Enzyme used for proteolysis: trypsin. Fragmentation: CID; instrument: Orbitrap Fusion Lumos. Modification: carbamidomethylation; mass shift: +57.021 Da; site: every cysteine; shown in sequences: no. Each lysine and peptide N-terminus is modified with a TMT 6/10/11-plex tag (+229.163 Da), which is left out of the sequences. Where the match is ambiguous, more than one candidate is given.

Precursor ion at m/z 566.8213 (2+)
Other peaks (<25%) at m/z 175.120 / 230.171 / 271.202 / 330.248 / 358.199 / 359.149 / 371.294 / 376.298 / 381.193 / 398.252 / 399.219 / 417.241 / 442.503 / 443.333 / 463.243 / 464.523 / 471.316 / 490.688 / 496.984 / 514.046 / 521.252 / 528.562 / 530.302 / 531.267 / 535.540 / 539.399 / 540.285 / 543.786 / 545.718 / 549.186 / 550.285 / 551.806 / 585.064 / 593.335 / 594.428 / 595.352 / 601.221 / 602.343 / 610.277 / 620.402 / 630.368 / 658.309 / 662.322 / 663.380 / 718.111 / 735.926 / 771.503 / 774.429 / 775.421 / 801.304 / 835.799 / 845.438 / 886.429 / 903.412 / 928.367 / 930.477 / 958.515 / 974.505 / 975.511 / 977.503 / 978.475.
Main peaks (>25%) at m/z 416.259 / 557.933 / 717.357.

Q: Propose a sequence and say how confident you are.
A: QIMDQLR
P(correct): 99%

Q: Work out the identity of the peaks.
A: 717.357 -> b4+; 416.259 -> y3+; 845.438 -> b5+; 775.421 -> y6+; 958.515 -> b6+; 471.316 -> b2+; 602.343 -> b3+; 662.322 -> y5+; 398.252 -> y3-H2O+; 230.171 -> tag ion; 175.120 -> y1+; 531.267 -> y4+; 399.219 -> y3-NH3+; 443.333 -> a2+

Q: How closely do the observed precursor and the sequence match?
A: From the calculated m/z, 566.8209, an error of +0.6 ppm follows.